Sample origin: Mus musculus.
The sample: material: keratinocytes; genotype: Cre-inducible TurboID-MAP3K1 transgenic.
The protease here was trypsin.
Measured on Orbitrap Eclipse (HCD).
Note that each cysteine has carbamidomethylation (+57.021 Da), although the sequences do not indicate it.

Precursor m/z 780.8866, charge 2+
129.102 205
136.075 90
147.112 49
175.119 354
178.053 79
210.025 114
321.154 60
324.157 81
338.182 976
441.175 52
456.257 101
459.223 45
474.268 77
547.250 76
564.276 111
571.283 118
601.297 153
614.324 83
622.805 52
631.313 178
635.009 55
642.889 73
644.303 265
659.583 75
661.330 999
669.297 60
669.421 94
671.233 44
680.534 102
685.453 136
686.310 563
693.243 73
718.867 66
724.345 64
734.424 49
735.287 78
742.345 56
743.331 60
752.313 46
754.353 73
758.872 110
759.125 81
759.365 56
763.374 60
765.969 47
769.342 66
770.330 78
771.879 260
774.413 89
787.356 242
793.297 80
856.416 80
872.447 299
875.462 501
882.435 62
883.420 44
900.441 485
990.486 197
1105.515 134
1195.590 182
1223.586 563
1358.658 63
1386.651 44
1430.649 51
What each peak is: 175.119 -> y1 +R, 338.182 -> y2 +Y, 564.276 -> y4 +PE, 661.330 -> y5 +P, 774.413 -> y6 +I, 875.462 -> y7 +T, 990.486 -> y8 +D, 1105.515 -> y9 +D, 631.313 -> y10^2 +R, 724.345 -> y12^2 +GE, 456.257 -> b4, 571.283 -> b5 +D, 686.310 -> b6 +D, 787.356 -> b7 +T, 900.441 -> b8 +I, 1223.586 -> b11 +PPE, 1386.651 -> b12 +Y, 321.154 -> y2-NH3, 547.250 -> y4-NH3, 644.303 -> y5-NH3, 1430.649 -> y12-NH3, 769.342 -> b7-H2O, 770.330 -> b7-NH3, 882.435 -> b8-H2O, 883.420 -> b8-NH3, 759.365 -> a7, 872.447 -> a8, 1195.590 -> a11, 1358.658 -> a12, 771.879 -> p-H2O^2, 324.157 -> internal PPE, 136.075 -> Imm-Y
Candidates, best first: {"LGERDDTIPPEYR": "99%"}
Chemical formula: C67H105N19O24 | Precursor error: +0.4 ppm | Explained intensity: 75% | Bonds covered: 10 of 12 | Species: Mus musculus